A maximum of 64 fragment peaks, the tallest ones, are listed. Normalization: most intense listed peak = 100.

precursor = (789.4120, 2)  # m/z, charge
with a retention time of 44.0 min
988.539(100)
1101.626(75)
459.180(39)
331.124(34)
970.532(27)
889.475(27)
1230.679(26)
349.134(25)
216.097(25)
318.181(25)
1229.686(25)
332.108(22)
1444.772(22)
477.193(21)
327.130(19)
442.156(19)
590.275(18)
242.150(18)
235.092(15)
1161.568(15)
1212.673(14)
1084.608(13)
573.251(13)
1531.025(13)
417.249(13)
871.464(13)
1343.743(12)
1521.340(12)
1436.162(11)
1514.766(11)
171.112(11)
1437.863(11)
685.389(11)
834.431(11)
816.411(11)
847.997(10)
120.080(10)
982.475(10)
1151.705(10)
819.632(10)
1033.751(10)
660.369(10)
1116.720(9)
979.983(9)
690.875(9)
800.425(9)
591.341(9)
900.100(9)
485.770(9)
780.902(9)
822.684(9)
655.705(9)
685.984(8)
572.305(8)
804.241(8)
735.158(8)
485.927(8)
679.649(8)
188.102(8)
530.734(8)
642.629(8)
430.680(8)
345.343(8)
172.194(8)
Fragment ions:
235.092: y2 +TD
349.134: y3 +N
477.193: y4 +Q
590.275: y5 +I
1161.568: y10
171.112: b2 +VA
318.181: b3 +F
417.249: b4 +V
660.369: b6 +KD
889.475: b8 +QT
988.539: b9 +V
1101.626: b10 +I
1229.686: b11 +Q
1444.772: b13 +NT
331.124: y3-H2O
332.108: y3-NH3
459.180: y4-H2O
573.251: y5-NH3
871.464: b8-H2O
970.532: b9-H2O
485.770: b9-H2O++
1084.608: b10-NH3
780.902: prec-NH3++
188.102: NT-CO internal
216.097: NT internal
242.150: IQ internal
120.080: imm F
1230.679: b11 iso1
Candidate: VAFVKDQTVIQNTD - confident
Formula: C69H112N18O24
Mass error: -0.2 ppm
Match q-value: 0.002
Protein match: Serotransferrin (TF, Q29443)
Measured neutral mass: 1576.809 Da
Order taken from the database: V1-A2, K5-D6, Q7-T8

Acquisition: The sample was sourced from Homo sapiens. Recorded for this sample: strain: C8166; material: T cell line cells; treatment: HIV-1 IIIB infection; extract: HLA class I-bound peptides (W6/32 immunoprecipitation). The peptides were not produced by a protease digestion step. Run on Orbitrap Fusion Lumos.